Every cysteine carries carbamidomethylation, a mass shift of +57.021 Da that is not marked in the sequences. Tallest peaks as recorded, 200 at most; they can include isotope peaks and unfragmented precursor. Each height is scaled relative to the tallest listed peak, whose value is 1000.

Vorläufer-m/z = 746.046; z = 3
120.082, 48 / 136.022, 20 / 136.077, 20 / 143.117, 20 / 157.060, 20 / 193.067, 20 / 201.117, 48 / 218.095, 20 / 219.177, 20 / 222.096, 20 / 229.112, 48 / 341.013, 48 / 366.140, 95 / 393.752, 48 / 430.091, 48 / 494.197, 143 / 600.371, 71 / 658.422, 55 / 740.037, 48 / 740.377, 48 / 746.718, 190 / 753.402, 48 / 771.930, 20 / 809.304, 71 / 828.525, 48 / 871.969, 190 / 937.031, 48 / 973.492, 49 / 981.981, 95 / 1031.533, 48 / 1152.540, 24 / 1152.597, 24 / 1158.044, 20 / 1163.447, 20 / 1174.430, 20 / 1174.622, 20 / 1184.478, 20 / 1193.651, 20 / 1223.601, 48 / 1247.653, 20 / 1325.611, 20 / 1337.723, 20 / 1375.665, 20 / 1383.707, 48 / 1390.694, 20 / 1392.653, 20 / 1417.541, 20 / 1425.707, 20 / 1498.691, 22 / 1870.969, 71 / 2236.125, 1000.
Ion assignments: 366.140 is b3, 494.197 is b4, 740.037 is p-H2O^3+, 740.377 is p-H2O^3+ isotope, 771.930 is y13^2+, 809.304 is b7, 871.969 is y15^2+, 981.981 is b17^2+, 1870.969 is y16, 2236.125 is p
Possible sequences:
#1 [Acetyl]-ADHQEADIDSIVDRLLEVR: 0.90
Calculated monoisotopic mass: 2235.1131 Da | Observed mass: 2235.116 Da | Residues the ladder does not order: A1-H3, E5-A6, I8-E17, V18-R19

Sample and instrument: Sample details: organism: Schwanniomyces etchellsii; strain: CECT 11406; material: yeast cells. Protease: trypsin. The instrument was TripleTOF 6600+.